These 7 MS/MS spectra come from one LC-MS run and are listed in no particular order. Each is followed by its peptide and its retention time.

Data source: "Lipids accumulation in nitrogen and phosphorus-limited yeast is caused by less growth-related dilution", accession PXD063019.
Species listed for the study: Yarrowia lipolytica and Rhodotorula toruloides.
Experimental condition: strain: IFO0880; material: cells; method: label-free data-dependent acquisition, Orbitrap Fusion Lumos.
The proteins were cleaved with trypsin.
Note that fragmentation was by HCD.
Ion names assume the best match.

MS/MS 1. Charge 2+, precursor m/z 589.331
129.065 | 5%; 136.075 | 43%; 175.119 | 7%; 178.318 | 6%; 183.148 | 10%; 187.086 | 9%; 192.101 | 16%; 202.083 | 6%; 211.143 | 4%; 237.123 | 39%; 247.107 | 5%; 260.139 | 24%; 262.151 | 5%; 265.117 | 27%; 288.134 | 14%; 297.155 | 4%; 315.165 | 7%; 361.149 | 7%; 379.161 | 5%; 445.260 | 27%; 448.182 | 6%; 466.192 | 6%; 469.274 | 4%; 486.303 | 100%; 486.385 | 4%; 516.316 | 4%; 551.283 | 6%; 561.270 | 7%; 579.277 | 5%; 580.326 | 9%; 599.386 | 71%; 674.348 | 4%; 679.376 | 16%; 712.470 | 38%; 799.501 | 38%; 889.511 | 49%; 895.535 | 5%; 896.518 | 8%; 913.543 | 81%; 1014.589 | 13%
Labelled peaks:
175.12,y1 +R
486.30,y4 +PTL
599.39,y5 +L
712.47,y6 +L
799.50,y7 +S
913.54,y8 +N
1014.59,y9 +T
265.12,b2 +YT
379.16,b3 +N
466.19,b4 +S
579.28,b5 +L
469.27,y4-NH3
895.54,y8-H2O
896.52,y8-NH3
247.11,b2-H2O
361.15,b3-H2O
448.18,b4-H2O
561.27,b5-H2O
674.35,b6-H2O
237.12,a2
551.28,a5
580.33,parent-H2O++
183.15,internal-LP-CO
202.08,internal-NS
211.14,internal-LP
297.16,internal-NSL-H2O
315.17,internal-NSL
136.08,imm(Y)
Best hit: YTNSLLPTLR (prob. 0.99)
RT (min): 63.8

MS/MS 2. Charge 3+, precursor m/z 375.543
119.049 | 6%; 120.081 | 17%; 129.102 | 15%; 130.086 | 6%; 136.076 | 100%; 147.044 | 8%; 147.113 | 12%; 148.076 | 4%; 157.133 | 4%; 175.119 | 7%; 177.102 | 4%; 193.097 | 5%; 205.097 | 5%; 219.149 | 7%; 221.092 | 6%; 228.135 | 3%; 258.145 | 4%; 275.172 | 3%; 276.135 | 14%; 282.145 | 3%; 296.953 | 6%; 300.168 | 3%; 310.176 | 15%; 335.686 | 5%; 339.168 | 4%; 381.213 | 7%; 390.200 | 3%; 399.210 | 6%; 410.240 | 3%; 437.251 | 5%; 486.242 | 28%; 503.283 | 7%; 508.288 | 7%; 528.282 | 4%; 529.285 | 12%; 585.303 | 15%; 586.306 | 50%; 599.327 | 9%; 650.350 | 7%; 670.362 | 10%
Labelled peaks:
175.12,y1 +R
399.21,y3 +SH
486.24,y4 +S
599.33,y5 +L
300.17,y5++
670.36,y6 +A
335.69,y6++
282.15,b3-NH3
339.17,b4-NH3
437.25,b5-H2O
508.29,b6-H2O
Best hit: QGLGVALSSHR (prob. 0.99)
RT (min): 35.0

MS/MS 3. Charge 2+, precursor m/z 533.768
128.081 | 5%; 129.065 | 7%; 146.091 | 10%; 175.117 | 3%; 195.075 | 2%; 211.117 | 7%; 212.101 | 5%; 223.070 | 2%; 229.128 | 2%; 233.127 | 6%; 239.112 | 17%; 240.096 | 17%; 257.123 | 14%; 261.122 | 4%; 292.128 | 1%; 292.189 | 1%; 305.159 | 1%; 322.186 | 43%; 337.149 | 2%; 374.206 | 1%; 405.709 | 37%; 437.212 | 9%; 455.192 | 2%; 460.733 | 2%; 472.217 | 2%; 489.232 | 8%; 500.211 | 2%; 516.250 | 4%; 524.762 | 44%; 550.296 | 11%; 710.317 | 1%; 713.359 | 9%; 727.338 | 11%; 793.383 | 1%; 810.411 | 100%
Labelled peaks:
175.12,y1 +R
322.19,y2 +F
437.21,y3 +D
550.30,y4 +L
713.36,y5 +Y
810.41,y6 +P
405.71,y6++
257.12,b2 +QQ
305.16,y2-NH3
793.38,y6-NH3
460.73,y7-H2O++
239.11,b2-H2O
240.10,b2-NH3
337.15,b3-NH3
500.21,b4-NH3
727.34,b6-H2O
229.13,a2
524.76,parent-H2O++
233.13,internal-PY-CO
261.12,internal-PY
374.21,internal-PYL
489.23,internal-PYLD
Best hit: QQPYLDFR (prob. 0.99)
RT (min): 51.1

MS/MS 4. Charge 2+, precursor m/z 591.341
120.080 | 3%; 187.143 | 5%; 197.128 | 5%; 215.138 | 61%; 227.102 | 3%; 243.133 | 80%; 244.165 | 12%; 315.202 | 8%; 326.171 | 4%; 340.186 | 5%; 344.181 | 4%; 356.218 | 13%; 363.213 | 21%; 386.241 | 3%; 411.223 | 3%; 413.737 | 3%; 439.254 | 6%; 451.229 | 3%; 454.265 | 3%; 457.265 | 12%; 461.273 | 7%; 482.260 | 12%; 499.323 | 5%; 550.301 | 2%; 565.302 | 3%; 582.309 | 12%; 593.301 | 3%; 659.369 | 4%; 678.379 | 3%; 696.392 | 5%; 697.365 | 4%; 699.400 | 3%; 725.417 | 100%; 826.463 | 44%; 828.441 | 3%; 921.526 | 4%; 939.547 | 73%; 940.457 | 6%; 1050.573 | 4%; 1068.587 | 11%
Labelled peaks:
244.17,y2 +PK
315.20,y3 +A
386.24,y4 +A
499.32,y5 +L
725.42,y7 +PE
363.21,y7++
826.46,y8 +T
413.74,y8++
939.55,y9 +L
1068.59,y10 +E
243.13,b2 +LE
356.22,b3 +L
457.27,b4 +T
461.27,y9-H2O++
1050.57,y10-H2O
439.25,b4-H2O
215.14,a2
227.10,internal-PE
326.17,internal-ELT-H2O
340.19,internal-PEL
344.18,internal-ELT
411.22,internal-PELA
482.26,internal-PELAA
Best hit: LELTPELAAPK (prob. 0.99)
RT (min): 61.1

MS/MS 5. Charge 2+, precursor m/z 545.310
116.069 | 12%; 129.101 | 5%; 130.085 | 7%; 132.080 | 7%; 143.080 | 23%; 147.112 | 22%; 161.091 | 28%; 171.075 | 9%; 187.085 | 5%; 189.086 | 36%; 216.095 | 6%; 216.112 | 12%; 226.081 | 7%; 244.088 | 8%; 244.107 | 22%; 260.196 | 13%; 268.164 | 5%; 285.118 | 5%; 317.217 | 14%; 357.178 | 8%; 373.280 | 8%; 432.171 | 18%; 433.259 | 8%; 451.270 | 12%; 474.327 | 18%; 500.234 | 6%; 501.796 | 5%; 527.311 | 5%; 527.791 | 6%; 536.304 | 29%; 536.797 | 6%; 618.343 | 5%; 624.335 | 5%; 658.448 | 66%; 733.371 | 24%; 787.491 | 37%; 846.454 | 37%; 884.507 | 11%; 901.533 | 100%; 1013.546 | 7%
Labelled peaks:
147.11,y1 +K
260.20,y2 +I
373.28,y3 +L
474.33,y4 +T
658.45,y6 +IA
787.49,y7 +E
901.53,y8 +N
451.27,y8++
501.80,y9++ +T
189.09,b2 +ST
432.17,b4 +NE
129.10,y1-H2O
130.09,y1-NH3
884.51,y8-NH3
171.08,b2-H2O
285.12,b3-H2O
161.09,a2
536.30,parent-H2O++
536.80,parent-NH3++
357.18,internal-NEI
Best hit: STNEIATLIK (prob. 0.99)
Looks chimeric with: GWLDEATVAK/2 at m/z 545.28, with b2 244.11, y3 317.22, y6 618.34, y7 733.37, y8 846.45
RT (min): 55.9

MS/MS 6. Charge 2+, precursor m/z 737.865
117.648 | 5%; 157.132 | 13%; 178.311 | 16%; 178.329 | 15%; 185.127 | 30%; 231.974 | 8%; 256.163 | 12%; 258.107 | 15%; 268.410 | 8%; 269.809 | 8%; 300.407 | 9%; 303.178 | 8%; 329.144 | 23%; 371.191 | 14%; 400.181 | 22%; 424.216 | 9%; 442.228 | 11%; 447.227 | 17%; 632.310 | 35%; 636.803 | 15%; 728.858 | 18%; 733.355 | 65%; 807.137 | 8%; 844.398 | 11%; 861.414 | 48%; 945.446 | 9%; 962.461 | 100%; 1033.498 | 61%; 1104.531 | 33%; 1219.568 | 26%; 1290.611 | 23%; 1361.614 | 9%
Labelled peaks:
303.18,y3 +GAR
447.23,y5 +GS
632.31,y7 +GQ
733.36,y8 +T
861.41,y9 +Q
962.46,y10 +T
1033.50,y11 +A
1104.53,y12 +A
1219.57,y13 +D
1290.61,y14 +A
1361.61,y15 +A
185.13,b2 +IA
256.16,b3 +A
371.19,b4 +D
442.23,b5 +A
844.40,y9-NH3
945.45,y10-NH3
636.80,y14-H2O++
424.22,b5-H2O
157.13,a2
728.86,parent-H2O++
258.11,internal-AAD
329.14,internal-AADA
Best hit: IAADAATQTGQGSGAR (prob. 0.99)
RT (min): 19.9

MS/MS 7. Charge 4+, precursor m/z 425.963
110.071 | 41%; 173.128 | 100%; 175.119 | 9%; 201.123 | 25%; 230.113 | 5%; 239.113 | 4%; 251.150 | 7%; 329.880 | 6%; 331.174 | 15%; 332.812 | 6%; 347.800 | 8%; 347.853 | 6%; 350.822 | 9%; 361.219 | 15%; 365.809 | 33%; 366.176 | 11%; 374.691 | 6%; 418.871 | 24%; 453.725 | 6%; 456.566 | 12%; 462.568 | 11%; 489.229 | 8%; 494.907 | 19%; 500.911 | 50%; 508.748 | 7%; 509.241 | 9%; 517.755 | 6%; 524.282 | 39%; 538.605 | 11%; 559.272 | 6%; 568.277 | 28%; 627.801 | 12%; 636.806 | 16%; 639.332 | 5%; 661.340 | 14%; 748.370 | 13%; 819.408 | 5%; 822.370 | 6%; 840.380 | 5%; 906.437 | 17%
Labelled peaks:
175.12,y1 +R
361.22,y3 +SV
524.28,y4 +Y
661.34,y5 +H
331.17,y5++
748.37,y6 +S
374.69,y6++
819.41,y7 +A
906.44,y8 +S
453.73,y8++
517.76,y9++ +Q
568.28,y10++ +T
636.81,y11++ +H
462.57,y12+++ +L
500.91,y13+++ +D
538.61,y14+++ +L
201.12,b2 +SL
366.18,y6-NH3++
508.75,y9-H2O++
509.24,y9-NH3++
559.27,y10-H2O++
627.80,y11-H2O++
173.13,a2
230.11,internal-TQ
239.11,internal-HT
251.15,internal-LH
110.07,imm(H)
Best hit: SLDLHTQSASHYSVR (prob. 0.99)
RT (min): 34.2